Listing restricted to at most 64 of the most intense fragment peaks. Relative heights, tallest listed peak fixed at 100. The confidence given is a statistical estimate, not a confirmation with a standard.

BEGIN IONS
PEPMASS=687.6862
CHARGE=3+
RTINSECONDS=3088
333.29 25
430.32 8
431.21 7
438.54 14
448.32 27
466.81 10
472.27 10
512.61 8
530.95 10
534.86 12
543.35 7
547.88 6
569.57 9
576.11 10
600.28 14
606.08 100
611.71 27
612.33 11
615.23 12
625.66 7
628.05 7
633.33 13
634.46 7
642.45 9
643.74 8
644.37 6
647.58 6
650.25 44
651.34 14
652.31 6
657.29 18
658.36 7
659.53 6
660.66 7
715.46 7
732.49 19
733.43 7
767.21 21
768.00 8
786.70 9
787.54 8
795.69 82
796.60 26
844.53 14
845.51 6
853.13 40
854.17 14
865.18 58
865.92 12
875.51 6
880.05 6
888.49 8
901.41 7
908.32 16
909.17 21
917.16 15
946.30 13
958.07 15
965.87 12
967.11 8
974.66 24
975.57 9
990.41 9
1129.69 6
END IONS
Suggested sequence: IDQDGPKLFDSLVK[Carbamidomethyl]DGEK, 0.45; else IDQDGPK[Carbamidomethyl]LFDSLVKDGEK, 0.25; else anything else, 0.30
The site of the modification is ambiguous.
Peak annotations (first sequence):
y3+: 333.29
y4-H2O+: 430.32
y4+: 448.32
y8++: 466.81
b4+: 472.27
y14+++: 530.95
y5+: 633.33
y5+ M+1: 634.46
y17+++: 650.25
y6+: 732.49
y6+ M+1: 733.43
y13++: 767.21
y14-H2O++: 786.70
y14++: 795.69
y15++: 853.13
b15++: 865.18
y16++: 917.16
b17++: 958.07
y17++: 974.66
b10+: 1129.69

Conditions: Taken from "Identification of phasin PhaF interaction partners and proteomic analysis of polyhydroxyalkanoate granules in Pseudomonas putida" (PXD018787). Sample: Pseudomonas putida KT2440. The study identifies proteins interacting with the PHA granule phasin PhaF in Pseudomonas putida KT2440 by His6-PhaF pull-down compared with no-bait controls on Ni-Sepharose. Separately, the PHA granule-associated proteome was determined using granules isolated by glycerol or sucrose gradient methods from cells grown under nitrogen-limited, PHA-accumulating conditions. Conditions of this sample: strain: KT2440; material: soluble cell lysate, Ni-Sepharose eluate; treatment: His6-PhaF bait pull-down; medium: M63 nitrogen-limited minimal medium with 15 mM sodium octanoate; time: 24 hours; extract: Ni-Sepharose affinity elution. For digestion, trypsin was used. Setup: LTQ Orbitrap Velos, CID. MS2 resolution: low (0.5 m/z tolerance).